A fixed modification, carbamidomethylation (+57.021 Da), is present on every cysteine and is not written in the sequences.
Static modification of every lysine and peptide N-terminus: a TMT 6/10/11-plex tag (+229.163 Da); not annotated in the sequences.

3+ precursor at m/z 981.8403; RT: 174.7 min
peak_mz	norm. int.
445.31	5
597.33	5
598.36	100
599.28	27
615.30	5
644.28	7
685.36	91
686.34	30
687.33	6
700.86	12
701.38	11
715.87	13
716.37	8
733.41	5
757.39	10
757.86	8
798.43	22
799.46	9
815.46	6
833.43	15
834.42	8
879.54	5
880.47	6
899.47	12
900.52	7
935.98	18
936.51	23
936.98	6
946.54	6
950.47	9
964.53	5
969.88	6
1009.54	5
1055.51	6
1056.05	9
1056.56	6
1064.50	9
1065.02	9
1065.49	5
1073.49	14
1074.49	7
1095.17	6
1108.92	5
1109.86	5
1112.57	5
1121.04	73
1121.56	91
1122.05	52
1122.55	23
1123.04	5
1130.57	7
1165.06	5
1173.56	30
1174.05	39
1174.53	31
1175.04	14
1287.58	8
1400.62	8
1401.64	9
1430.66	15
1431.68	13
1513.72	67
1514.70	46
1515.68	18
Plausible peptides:
#1 FGEGLFEYDLLPFLSSTISPYYR - secure
Elemental formula: C139[13C]4H204N27[15N]O39
Theoretical neutral mass: 2942.4945 Da
Cleavages seen: 12 of 22
Precursor neutral mass: 2942.499 Da
Peptide ends: one end was not made by the enzyme
Marked peaks: y4 at 598.36 | y5 at 685.36 | b18-H2O^2 at 1121.04 | b11 at 1513.72 | b11 M+1 at 1514.70 | b19^2 at 1174.05 | y5 M+1 at 686.34 | y4 M+1 at 599.28 | y6 at 798.43 | b14^2 at 935.98 | y12 at 1430.66 | y9 at 1073.49 | y12 M+1 at 1431.68 | y12^2 at 715.87 | b10^2 at 700.86 | y7 at 899.47 | b11^2 at 757.39 | b17-H2O^2 at 1064.50 | y6 M+1 at 799.46 | b10 at 1400.62 | b9 at 1287.58 | y9 M+1 at 1074.49 | y7 M+1 at 900.52 | y9-NH3 at 1056.56 | b6 at 880.47 | y9-H2O at 1055.51 | b7 at 1009.54 | b13^2 at 879.54 | b5 at 733.41

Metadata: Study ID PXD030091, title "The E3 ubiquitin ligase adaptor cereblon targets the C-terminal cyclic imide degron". The study's record names Homo sapiens and Bos taurus. Sample details: material: eye lens; extract: tryptic peptides, high-pH reversed-phase fraction; fraction: 4. Digestion protease: trypsin. Spectra from Orbitrap Fusion Lumos, fragmentation method CID. The fragment scans are low resolution (about ±0.5 m/z).